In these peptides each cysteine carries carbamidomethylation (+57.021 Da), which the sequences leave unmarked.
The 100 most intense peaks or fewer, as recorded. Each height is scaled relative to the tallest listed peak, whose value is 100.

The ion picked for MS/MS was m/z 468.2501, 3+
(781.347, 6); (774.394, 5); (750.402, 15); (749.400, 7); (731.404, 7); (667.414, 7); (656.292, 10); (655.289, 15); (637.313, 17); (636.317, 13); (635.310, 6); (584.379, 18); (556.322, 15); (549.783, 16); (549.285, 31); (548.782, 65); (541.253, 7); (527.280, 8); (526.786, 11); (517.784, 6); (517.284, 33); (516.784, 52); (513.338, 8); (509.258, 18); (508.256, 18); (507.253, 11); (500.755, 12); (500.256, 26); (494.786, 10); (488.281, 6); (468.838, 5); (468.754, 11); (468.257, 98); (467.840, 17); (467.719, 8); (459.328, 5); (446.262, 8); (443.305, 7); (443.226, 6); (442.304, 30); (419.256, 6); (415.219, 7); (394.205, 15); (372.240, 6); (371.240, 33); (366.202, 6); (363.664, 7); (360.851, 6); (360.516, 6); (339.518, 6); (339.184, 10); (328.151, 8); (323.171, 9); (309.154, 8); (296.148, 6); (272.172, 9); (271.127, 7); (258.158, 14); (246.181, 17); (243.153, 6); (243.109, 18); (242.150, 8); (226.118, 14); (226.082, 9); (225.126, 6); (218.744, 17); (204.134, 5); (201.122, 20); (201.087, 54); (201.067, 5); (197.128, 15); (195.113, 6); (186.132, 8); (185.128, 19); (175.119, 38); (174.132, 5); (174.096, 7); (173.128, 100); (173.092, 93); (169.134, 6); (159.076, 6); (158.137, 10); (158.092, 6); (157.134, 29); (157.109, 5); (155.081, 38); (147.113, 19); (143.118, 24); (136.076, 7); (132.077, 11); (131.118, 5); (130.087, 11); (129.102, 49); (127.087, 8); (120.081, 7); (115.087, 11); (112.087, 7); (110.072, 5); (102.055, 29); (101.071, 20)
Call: TVNQQTM(ox)AAPVVK [confident, 99%]
Monoisotopic mass: 1401.7286 Da | Precursor mass error: -0.1 ppm | Share of listed intensity explained: 20% | Cleavages seen: 9 of 12 | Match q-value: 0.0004 | Protein: Protein PRRC2C (PRRC2C, Q9Y520) | Organism: Homo sapiens | Neutral mass: 1401.728 Da | Order not fixed by the main ion series: T1-V2, N3-Q4, Q5-T6
What each peak is:
- 147.113: y1
- 246.181: y2
- 173.128: y3²⁺
- 442.304: y4
- 513.338: y5
- 584.379: y6
- 731.404: y7
- 201.122: b2
- 443.226: b4
- 129.102: y1-H2O
- 130.087: y1-NH3
- 667.414: y7-CH4SO
- 101.071: Imm-Q
- 443.305: y4 M+1

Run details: The sample comes from Homo sapiens. Conditions of this sample: material: CD4+ T helper cells (TH0 culture); treatment: UV crosslinking; extract: oligo-dT RNA interactome capture eluate, RNase treated. The sample was digested using trypsin. How were the spectra acquired? On Q Exactive HF, using HCD.